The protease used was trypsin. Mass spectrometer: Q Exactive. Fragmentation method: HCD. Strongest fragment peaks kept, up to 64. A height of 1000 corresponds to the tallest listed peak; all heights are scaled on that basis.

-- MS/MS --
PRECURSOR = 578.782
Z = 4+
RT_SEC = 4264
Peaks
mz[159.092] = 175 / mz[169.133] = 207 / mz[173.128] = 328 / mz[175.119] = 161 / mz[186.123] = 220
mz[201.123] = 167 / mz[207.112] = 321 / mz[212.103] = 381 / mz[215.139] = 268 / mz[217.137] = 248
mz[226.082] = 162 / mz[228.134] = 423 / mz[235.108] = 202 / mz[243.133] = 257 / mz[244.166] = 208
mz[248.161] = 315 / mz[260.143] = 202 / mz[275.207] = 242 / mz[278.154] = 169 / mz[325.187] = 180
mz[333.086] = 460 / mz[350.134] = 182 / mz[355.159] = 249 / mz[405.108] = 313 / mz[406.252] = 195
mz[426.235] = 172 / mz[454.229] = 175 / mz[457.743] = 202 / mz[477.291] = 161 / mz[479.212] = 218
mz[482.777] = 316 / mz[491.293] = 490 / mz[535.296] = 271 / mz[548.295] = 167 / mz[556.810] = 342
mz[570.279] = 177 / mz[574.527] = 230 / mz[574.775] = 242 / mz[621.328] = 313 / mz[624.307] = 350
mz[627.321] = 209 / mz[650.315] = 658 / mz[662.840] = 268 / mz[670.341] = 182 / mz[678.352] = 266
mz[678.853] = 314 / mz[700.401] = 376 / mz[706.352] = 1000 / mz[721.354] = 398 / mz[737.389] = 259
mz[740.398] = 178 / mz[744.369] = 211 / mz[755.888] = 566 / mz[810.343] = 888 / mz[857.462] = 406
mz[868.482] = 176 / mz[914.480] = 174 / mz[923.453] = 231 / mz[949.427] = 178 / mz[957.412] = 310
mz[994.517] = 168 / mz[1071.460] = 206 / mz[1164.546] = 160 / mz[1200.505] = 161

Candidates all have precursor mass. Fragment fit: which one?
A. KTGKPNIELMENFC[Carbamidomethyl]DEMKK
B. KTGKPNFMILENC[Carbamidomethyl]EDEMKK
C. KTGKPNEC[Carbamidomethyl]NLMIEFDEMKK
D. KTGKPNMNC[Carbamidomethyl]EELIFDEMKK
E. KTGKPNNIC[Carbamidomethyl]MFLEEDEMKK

A - KTGKPNIELMENFC[Carbamidomethyl]DEMKK.

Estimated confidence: 0.99
Fragment assignments: 275.207 [y2], 406.252 [y3], 535.296 [y4], 650.315 [y5], 810.343 [y6], 957.412 [y7], 479.212 [y7++], 1071.460 [y8], 1200.505 [y9], 949.427 [y15++], 868.482 [b8], 491.293 [b9++], 556.810 [b10++], 621.328 [b11++], 678.352 [b12++], 426.235 [b8-NH3++], 482.777 [b9-NH3++], 548.295 [b10-NH3++], 574.527 [prec-NH3++++], 325.187 [PNI internal], 405.108 [C[Carbamidomethyl]DE internal], 454.229 [PNIE internal], 574.775 [prec-NH3++++ isotope], 678.853 [b12++ isotope]